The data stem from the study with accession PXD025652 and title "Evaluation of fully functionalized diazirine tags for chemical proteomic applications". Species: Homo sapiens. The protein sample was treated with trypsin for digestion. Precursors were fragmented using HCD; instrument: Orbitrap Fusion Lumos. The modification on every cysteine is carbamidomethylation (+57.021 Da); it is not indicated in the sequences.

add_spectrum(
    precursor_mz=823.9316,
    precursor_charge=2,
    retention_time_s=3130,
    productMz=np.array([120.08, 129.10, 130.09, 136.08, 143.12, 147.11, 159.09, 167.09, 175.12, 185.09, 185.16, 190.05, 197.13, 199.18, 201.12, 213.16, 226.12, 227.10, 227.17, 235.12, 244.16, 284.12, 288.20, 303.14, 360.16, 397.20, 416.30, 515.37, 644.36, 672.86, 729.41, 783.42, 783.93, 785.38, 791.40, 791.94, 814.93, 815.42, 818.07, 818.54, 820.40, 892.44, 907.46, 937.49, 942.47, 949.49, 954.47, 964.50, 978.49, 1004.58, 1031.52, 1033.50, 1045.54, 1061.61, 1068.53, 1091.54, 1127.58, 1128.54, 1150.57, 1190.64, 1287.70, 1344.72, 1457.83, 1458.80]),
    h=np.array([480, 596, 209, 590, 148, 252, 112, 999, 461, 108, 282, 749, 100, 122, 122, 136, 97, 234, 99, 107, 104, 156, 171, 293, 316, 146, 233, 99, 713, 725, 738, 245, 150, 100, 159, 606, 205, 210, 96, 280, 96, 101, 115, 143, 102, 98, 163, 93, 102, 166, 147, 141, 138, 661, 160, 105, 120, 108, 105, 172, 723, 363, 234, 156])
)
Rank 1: [+42.0106]-M[+15.9949]LGPEGGEGFVVKLR
Match confidence: near certain, 99%
Molecular formula: C73H119N19O22S | Calculated mass: 1645.8498 Da | Precursor error: -0.7 ppm | Intensity explained: 53% | Organism: Homo sapiens | Measured neutral mass: 1645.849 Da | Order not fixed by the main ion series: G7-V11
Labelled peaks: y1 175.12, y2 288.20, y3 416.30, y4 515.37, y9 1004.58, y10 1061.61, y11 1190.64, y12 1287.70, y12++ 644.36, y13 1344.72, y13++ 672.86, y14++ 729.41, b1 190.05, b2 303.14, b3 360.16, precursor-CH4SO++ 791.94, precursor-H2O++ 814.93, precursor-NH3++ 815.42, int(PE) 227.10, int(GPE) 284.12, int(LGPE) 397.20, imm. F 120.08